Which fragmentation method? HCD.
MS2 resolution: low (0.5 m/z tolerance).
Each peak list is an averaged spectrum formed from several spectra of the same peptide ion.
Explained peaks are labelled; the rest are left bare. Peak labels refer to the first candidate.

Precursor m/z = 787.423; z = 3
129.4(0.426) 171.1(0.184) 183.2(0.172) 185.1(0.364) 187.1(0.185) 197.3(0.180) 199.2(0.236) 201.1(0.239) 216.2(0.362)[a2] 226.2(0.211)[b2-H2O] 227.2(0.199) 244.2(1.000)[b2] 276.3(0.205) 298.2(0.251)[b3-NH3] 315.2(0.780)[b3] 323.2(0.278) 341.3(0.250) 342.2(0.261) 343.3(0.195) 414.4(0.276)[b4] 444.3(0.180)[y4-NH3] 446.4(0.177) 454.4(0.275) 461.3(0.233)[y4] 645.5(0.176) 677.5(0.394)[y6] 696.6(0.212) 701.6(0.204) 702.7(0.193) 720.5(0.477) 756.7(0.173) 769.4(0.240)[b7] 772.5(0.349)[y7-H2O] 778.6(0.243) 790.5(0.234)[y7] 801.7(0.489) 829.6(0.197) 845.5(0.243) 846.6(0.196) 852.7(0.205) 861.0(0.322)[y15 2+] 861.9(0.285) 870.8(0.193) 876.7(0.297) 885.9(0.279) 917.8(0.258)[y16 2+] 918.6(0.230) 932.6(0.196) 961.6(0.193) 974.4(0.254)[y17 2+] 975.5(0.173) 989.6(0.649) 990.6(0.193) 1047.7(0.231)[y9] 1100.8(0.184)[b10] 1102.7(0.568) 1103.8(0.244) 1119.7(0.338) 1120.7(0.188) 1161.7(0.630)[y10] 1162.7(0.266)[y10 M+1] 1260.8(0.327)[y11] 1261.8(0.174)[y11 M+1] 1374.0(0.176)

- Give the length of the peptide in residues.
  It contains 21 residues.

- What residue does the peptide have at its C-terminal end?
  The residue is lysine (K).

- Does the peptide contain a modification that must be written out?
  Yes, report oxidation on M8.

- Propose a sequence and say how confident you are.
  NEAVLLEM[Oxidation]ALVNWAISEVSKK
Est. probability: 99%

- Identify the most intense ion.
  m/z 244.2, ion b2, the first 2 residues (NE), charge 1+.